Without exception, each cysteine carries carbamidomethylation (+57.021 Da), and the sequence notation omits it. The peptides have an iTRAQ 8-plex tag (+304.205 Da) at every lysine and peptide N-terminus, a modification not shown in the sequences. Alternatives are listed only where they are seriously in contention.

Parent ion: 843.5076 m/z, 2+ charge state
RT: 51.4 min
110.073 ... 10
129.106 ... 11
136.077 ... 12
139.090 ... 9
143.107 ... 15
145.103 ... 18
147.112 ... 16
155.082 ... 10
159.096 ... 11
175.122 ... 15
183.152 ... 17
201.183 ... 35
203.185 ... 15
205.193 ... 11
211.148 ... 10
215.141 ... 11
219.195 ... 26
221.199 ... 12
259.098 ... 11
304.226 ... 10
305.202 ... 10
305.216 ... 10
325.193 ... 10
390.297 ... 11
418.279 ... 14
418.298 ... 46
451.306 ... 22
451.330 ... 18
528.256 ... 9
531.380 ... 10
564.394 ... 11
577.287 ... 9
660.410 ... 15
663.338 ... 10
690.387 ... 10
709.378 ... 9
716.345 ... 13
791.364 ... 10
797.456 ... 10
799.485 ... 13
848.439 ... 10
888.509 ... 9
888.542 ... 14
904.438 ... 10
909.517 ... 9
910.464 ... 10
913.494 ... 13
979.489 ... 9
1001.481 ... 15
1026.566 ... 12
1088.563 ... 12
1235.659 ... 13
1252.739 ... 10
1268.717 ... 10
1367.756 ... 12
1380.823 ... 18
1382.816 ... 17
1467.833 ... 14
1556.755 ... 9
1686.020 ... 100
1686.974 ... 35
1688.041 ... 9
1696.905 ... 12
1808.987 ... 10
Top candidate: LLELDSFLK (90%)
Modifications: only the fixed ones
Mass error: -12.9 ppm
Share of listed intensity explained: 25%
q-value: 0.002
Source protein: Proteasome activator complex subunit 3 (PSME3, A0ABI7X7V5)
Position in protein: 49-57
Taxon: Felis catus
Fragment annotation: 390.30 (a1), 418.30 (b1), 451.31 (y1), 531.38 (b2), 564.39 (y2), 660.41 (b3), 888.54 (b5), 1268.72 (y8), 1686.02 (precursor)

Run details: The sample is from Felis catus. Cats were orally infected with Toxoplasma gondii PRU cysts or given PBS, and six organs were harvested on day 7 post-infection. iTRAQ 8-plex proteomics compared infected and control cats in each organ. Experimental condition: time: 7 days post-infection. For digestion, trypsin was used. Spectra were acquired on TripleTOF 5600.